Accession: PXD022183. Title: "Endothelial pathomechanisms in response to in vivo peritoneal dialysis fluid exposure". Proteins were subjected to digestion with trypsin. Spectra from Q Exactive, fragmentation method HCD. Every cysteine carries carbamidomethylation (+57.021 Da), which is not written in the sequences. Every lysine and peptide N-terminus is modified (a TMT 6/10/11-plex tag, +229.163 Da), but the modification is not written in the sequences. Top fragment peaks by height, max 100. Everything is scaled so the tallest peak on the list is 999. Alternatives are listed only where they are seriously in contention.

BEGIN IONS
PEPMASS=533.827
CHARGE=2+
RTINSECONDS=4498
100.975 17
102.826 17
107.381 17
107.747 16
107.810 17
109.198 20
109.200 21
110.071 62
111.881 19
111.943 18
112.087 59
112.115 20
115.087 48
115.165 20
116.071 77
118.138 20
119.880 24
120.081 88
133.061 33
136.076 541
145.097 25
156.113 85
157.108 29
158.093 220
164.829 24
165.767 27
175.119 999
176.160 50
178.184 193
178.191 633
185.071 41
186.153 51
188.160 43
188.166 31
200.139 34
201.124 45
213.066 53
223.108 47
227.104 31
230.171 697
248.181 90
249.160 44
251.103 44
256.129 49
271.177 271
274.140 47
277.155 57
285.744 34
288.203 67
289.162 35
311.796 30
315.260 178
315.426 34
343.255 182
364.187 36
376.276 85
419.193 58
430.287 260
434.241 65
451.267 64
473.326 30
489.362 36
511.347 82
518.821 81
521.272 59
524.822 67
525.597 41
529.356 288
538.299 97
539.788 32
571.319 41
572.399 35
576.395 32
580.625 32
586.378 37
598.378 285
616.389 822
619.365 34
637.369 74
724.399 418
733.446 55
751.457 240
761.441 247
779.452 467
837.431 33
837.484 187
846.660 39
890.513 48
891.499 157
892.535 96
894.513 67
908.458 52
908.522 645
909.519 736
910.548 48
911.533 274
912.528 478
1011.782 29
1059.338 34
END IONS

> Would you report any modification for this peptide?
The answer is no.

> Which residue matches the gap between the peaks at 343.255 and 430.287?
The separation is 87.032, consistent with serine (S) at residue mass 87.032.

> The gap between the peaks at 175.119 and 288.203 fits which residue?
With a residue mass of 113.084, leucine or isoleucine (L/I) matches the gap of 113.084.

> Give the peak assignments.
{"y1 +R": 175.12, "y2 +L": 288.20, "y3 +Y": 451.27, "y4 +S": 538.30, "y5 +V": 637.37, "y6 +S": 724.40, "b1 +L": 343.26, "b2 +S": 430.29, "b3 +V": 529.36, "b4 +S": 616.39, "b5 +Y": 779.45, "b6 +L": 892.54, "y1-H2O": 157.11, "y1-NH3": 158.09, "y2-NH3": 271.18, "y3-NH3": 434.24, "y4-NH3": 521.27, "b3-H2O": 511.35, "b4-H2O": 598.38, "b5-H2O": 761.44, "a1": 315.26, "a5": 751.46, "precursor-H2O++": 524.82, "int SY-CO": 223.11, "int YL-CO": 249.16, "int SY": 251.10, "int SVS-H2O": 256.13, "int SVS": 274.14, "int YL": 277.16, "int SYL": 364.19, "imm R-NH3": 112.09, "imm Y": 136.08, "intact tag": 230.17}

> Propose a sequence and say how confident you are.
1. LSVSYLR	99%

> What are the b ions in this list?
b1, b2, b3, b4, b5 and b6.

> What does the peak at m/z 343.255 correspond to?
The ion b1 accounts for m/z 343.255: the first residue (L), charge 1+.

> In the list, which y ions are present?
y1, y2, y3, y4, y5 and y6.